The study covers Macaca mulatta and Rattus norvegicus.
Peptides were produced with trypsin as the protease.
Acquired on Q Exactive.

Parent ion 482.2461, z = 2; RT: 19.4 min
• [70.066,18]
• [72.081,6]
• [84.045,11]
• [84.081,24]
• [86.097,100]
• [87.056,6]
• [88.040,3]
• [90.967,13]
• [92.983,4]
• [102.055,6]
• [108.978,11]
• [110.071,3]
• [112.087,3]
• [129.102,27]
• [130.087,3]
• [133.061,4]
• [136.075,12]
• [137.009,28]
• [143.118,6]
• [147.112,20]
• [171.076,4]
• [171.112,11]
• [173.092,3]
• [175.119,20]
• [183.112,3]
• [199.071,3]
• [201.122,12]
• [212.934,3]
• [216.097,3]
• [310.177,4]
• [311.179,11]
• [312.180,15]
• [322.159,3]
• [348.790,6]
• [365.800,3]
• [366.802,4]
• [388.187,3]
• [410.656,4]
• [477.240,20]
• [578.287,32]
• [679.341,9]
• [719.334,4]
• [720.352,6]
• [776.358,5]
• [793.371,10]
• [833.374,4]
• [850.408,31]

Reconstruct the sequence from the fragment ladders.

Neutral mass 962.478 Da (precursor m/z 482.2461, 2+).

y ladder, starting at 19.018 for water plus a proton, read from the C-terminus:
y1 175.119: +156.101 = R
y? 477.240: +302.121 = a gap (residues unknown)
y? 578.287: +101.047 = T
y? 679.341: +101.054 = T
y? 793.371: +114.030 = N
y? 850.408: +57.037 = G
From the final y ion to the whole peptide (MH+): 113.08 = L/I

Putting the steps together: LGNTT{302.121}R. This is not a full sequence. Mass does not tell L from I, so L stands for either.

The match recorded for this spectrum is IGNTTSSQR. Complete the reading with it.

- SSQ: calculated 302.123, observed 302.121
Its calculated mass is 962.478 Da, and the precursor gives 962.478.

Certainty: 99%
Fragment assignments:
| m/z | ion |
|---|---|
| 84.05 | imm Q-NH3 |
| 86.10 | imm L/I |
| 87.06 | imm N |
| 112.09 | imm R-NH3 |
| 143.12 | a2 |
| 171.11 | b2 |
| 175.12 | y1 |
| 216.10 | internal-NT |
| 388.19 | y7-H2O^2 |
| 477.24 | y4 |
| 578.29 | y5 |
| 679.34 | y6 |
| 776.36 | y7-NH3 |
| 793.37 | y7 |
| 833.37 | y8-NH3 |
| 850.41 | y8 |